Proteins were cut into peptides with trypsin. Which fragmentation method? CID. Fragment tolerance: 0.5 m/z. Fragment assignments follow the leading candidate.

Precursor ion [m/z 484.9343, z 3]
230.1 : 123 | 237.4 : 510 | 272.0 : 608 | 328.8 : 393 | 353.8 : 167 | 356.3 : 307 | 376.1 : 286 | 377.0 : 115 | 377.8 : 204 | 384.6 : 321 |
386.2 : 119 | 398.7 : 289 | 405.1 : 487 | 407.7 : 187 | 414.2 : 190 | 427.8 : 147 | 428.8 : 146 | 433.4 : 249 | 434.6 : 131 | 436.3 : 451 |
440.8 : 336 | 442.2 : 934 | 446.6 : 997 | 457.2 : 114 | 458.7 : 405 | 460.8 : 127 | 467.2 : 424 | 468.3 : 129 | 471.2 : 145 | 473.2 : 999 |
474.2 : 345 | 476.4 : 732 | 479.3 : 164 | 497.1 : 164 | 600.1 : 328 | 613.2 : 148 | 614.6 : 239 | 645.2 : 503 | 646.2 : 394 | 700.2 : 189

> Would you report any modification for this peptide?
Yes, it is modified: a TMT 6/10/11-plex tag on the N-terminus, phosphorylation on S8 and a TMT 6/10/11-plex tag on K10.

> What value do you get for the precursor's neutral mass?
Mass (neutral) 1451.781 Da, computed as (m/z − 1.00728) × 3.

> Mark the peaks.
376.1 (y(1)), 386.2 (a(2)), 405.1 (y(5)++), 414.2 (b(2)), 427.8 (y(7)-H3PO4++), 433.4 (y(6)++), 471.2 (y(8)-H3PO4++), 473.2 (y(2)), 474.2 (y(2) isotope), 613.2 (y(4)-H3PO4), 645.2 (b(5))

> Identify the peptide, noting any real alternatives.
[TMT6plex]-ALSSGPAS[Phospho]PK[TMT6plex] (98%)

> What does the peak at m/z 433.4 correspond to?
It is y(6)++ at m/z 433.4: the last 6 residues (GPASPK), charge 2+.